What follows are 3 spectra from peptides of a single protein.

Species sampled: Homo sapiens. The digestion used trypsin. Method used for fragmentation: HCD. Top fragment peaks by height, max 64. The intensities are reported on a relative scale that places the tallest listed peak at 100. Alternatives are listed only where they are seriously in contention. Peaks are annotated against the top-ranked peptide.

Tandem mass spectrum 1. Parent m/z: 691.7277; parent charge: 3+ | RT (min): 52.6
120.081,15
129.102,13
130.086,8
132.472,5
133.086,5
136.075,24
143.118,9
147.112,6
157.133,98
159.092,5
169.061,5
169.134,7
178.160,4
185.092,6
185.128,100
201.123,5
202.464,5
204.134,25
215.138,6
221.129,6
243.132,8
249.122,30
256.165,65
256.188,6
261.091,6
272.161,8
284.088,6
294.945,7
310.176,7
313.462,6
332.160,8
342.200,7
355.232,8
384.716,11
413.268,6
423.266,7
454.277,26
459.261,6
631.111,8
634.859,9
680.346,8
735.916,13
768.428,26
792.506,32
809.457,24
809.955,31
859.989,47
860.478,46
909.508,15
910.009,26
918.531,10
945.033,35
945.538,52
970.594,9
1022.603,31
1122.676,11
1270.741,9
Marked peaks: {"y1 +K": 147.112, "y2 +G": 204.134, "y4 +HI": 454.277, "y7 +PLK": 792.506, "y9 +TE": 1022.603, "y13(2+)": 735.916, "y14(2+) +F": 809.457, "y16(2+) +VT": 909.508, "y17(2+) +A": 945.033, "b2 +AL": 185.128, "b3 +A": 256.165, "b4 +V": 355.232, "y1-H2O": 129.102, "y1-NH3": 130.086, "a2": 157.133, "int(VT)": 201.123, "int(TF-CO)": 221.129, "int(TF)": 249.122, "int(AVT)": 272.161, "imm F": 120.081, "y14(2+) iso1": 809.955, "y16(2+) iso1": 910.009, "y17(2+) iso1": 945.538}
Candidate: ALAVTFTTFVTEPLKHIGK - 99%

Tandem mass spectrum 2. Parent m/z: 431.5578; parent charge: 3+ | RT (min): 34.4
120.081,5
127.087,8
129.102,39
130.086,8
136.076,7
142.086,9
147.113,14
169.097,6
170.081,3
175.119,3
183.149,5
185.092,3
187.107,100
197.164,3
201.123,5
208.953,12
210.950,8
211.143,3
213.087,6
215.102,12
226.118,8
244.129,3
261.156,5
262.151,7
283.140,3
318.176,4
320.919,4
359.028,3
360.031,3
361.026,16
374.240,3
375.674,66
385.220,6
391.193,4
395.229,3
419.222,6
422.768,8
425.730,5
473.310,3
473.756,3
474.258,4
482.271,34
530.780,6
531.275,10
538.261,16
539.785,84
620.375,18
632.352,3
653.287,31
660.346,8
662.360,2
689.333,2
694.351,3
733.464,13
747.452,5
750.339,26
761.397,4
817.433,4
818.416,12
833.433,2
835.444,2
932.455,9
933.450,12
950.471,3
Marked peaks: {"y1 +K": 147.113, "y2 +N": 261.156, "y3 +G": 318.176, "y4 +T": 419.222, "y6 +FQ": 694.351, "y7(2+) +R": 425.730, "y8(2+) +L": 482.271, "y9(2+) +D": 539.785, "b2 +DV": 215.102, "y1-H2O": 129.102, "y1-NH3": 130.086, "y2-NH3": 244.129, "y7-NH3": 833.433, "y8-NH3(2+)": 473.756, "y9-H2O(2+)": 530.780, "y9-NH3(2+)": 531.275, "a2": 187.107, "int(DLR)": 385.220, "imm F": 120.081, "y8-NH3(2+) iso1": 474.258}
Candidate: DVDLRFQTGNK - 99%

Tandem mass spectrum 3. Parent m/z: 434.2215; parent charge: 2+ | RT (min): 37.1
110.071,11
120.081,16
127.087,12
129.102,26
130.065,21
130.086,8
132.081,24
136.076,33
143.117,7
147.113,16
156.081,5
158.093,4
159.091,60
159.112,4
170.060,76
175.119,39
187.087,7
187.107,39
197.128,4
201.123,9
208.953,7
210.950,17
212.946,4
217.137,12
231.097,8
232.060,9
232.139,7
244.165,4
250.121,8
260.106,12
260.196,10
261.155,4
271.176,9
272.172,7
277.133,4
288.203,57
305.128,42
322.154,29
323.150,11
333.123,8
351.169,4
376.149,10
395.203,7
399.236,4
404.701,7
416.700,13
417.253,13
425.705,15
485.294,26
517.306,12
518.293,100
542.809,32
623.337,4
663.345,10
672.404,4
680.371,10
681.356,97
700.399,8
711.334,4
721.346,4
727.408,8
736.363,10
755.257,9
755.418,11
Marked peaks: {"y1 +R": 175.119, "y2 +L": 288.203, "y4 +TQ(deam)": 518.293, "y5 +Y": 681.356, "y1-NH3": 158.093, "y2-NH3": 271.176, "y3-H2O": 399.236, "y5-H2O": 663.345, "a2": 322.154, "p-NH3(2+)": 425.705, "int(TQ(deam))": 231.097, "imm Y": 136.076, "imm W": 159.091}
Candidate: WYTQ(deam)LR - 99%

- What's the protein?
  Chloride channel CLIC-like protein 1 (CLCC1, Q96S66).

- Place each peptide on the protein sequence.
  WYTQLR (209-214), ALAVTFTTFVTEPLKHIGK (299-317), DVDLRFQTGNK (427-437).

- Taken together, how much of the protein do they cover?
  7%, that is 36 of 551 residues.